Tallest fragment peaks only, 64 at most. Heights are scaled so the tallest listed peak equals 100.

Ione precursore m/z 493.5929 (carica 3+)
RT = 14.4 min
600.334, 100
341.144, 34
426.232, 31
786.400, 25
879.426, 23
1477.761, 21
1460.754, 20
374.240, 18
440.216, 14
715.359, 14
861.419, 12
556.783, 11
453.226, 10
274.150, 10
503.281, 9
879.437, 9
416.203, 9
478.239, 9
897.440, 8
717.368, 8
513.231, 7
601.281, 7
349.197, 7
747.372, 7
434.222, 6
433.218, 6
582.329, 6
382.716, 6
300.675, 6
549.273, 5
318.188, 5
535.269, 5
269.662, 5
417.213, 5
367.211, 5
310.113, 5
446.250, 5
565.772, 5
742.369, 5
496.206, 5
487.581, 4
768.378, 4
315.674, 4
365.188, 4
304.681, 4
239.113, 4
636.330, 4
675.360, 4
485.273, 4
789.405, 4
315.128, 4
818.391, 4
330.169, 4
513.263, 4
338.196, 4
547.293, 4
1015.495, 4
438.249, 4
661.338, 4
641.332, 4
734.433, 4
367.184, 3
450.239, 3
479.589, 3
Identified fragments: 374.240 [y4+] | 503.281 [y5+ +Q(deam)] | 600.334 [y6+ +P] | 300.675 [y6++] | 715.359 [y7+ +D] | 786.400 [y8+ +A] | 1015.495 [y10+ +TQ] | 556.783 [y11++ +P] | 239.113 [b2+ +HT] | 367.211 [b3+ +K] | 879.437 [b8+] | 440.216 [b8++] | 768.378 [y8-H2O+] | 897.440 [y9-NH3+] | 349.197 [b3-H2O+] | 446.250 [b4-H2O+] | 547.293 [b5-H2O+] | 274.150 [b5-H2O++] | 675.360 [b6-H2O+] | 747.372 [b7-NH3+] | 861.419 [b8-H2O+] | 601.281 [b12-H2O++] | 487.581 [precursor-H2O+++] | 315.128 [int QAD] | 341.144 [int PQ(deam)GG] | 513.231 [int PTQAD]
Best hit: HTKPTQADPQ(deam)GGIK
Match confidence: very strong
Close rivals: none close
Chemical formula: C63H103N19O22; Explained intensity: 56%; Backbone bonds with an ion: 8 of 13; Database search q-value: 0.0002; From protein: Large ribosomal subunit protein uL24 (rplX, B8H4E5)

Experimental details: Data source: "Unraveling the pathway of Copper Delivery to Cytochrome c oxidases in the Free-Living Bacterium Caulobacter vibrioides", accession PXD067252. Taxon: Caulobacter vibrioides NA1000. Proteolysis was carried out with trypsin. Instrument = timsTOF Pro.